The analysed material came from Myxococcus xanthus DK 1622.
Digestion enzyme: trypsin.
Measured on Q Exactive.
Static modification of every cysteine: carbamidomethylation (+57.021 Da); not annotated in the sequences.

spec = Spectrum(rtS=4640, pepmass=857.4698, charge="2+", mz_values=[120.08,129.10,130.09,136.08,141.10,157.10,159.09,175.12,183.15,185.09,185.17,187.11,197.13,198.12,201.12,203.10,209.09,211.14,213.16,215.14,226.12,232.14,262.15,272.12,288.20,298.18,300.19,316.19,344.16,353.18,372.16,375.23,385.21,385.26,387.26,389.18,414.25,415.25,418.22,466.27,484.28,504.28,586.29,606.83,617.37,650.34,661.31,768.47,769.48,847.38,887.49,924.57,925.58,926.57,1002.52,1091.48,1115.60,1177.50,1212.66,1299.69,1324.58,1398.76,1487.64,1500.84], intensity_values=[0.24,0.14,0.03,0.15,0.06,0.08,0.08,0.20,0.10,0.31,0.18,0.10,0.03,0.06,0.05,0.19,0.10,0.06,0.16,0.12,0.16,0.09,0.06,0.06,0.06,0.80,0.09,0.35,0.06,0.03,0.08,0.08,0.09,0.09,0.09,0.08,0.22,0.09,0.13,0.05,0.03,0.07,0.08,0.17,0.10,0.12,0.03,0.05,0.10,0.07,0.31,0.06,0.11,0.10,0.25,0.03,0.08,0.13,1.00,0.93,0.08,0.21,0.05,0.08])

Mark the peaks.
y1 +R at 175.12 | y2 +S at 262.15 | y3 +L at 375.23 | y4 +E at 504.28 | y5 +I at 617.37 | y8 +GNV at 887.49 | y9 +D at 1002.52 | y10 +I at 1115.60 | y11 +P at 1212.66 | y11^2+ at 606.83 | y12 +S at 1299.69 | y12^2+ at 650.34 | y13 +V at 1398.76 | b2 +TT at 203.10 | b3 +L at 316.19 | b4 +V at 415.25 | b2-H2O at 185.09 | b3-H2O at 298.18 | b5-H2O at 484.28 | a4 at 387.26 | internal-PI-CO at 183.15 | internal-LV-CO at 185.17 | internal-VS at 187.11 | internal-TL-H2O at 197.13 | internal-LS at 201.12 | internal-PI at 211.14 | internal-LV at 213.16 | internal-TL at 215.14 | internal-LVS at 300.19

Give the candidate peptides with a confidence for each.
TTLVSPIDGNVIELSR (prob. 99%)